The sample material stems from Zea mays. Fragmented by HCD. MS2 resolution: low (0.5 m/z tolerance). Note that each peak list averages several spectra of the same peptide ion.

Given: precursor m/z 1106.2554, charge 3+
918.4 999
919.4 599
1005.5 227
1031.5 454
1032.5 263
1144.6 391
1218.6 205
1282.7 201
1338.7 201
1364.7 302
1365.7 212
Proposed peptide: [Acetyl]-AAADSSPLHIVIFPWLAFGHLIPGLEFAER
Est. probability: 60%
Identified fragments:
- y8, 918.4
- y9, 1031.5
- y10, 1144.6
- y12, 1338.7
- b10, 1005.5
- b13, 1364.7
- y8 isotope, 919.4
- y9 isotope, 1032.5
- b13 isotope, 1365.7